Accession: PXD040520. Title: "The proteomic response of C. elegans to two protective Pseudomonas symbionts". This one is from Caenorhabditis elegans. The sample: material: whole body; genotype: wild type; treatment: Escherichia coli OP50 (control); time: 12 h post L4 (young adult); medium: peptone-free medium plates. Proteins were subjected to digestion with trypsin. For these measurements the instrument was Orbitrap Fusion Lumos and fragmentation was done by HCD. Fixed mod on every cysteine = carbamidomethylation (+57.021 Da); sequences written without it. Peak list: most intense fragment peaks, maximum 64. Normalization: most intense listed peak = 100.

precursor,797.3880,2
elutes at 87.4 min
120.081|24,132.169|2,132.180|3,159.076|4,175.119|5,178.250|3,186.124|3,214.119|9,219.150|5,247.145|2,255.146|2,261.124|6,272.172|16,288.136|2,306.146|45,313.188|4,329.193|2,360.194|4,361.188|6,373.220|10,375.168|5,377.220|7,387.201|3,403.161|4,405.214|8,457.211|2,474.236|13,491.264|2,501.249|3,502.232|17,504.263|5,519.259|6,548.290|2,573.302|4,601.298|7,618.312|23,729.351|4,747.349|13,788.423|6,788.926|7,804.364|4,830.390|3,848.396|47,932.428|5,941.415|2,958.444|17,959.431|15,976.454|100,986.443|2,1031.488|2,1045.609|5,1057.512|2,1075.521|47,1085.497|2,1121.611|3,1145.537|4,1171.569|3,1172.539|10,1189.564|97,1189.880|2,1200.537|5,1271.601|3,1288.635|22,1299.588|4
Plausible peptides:
#1 TGFVNVQTENMTPR, probability 0.99
Mods: none
Molecular formula: C67H108N20O23S
Explained intensity: 63%
Bond coverage: 10 of 13
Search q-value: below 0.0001
Residues the ladder does not order: T1-G2, V6-Q7, E9-N10
Annotated peaks:
120.081|24 "immonium F",132.169|2 "?",132.180|3 "?",159.076|4 "b2",175.119|5 "y1",178.250|3 "?",186.124|3 "VN-CO internal",214.119|9 "VN internal",219.150|5 "FV-CO internal",247.145|2 "FV internal",255.146|2 "y2-NH3",261.124|6 "?",272.172|16 "y2",288.136|2 "b3-H2O",306.146|45 "b3",313.188|4 "VNV internal",329.193|2 "?",360.194|4 "?",361.188|6 "FVN internal",373.220|10 "y3",375.168|5 "?",377.220|7 "a4",387.201|3 "b4-H2O",403.161|4 "?",405.214|8 "b4",457.211|2 "?",474.236|13 "?",491.264|2 "a5",501.249|3 "b5-H2O",502.232|17 "b5-NH3",504.263|5 "y4",519.259|6 "b5",548.290|2 "?",573.302|4 "?",601.298|7 "b6-NH3",618.312|23 "?",729.351|4 "b7-NH3",747.349|13 "y6",788.423|6 "?",788.926|7 "?",804.364|4 "?",830.390|3 "?",848.396|47 "y7",932.428|5 "?",941.415|2 "?",958.444|17 "?",959.431|15 "?",976.454|100 "?",986.443|2 "?",1031.488|2 "?",1045.609|5 "?",1057.512|2 "y9-H2O",1075.521|47 "y9",1085.497|2 "?",1121.611|3 "?",1145.537|4 "?",1171.569|3 "?",1172.539|10 "y10-NH3",1189.564|97 "y10",1189.880|2 "?",1200.537|5 "?",1271.601|3 "y11-NH3",1288.635|22 "y11",1299.588|4 "?"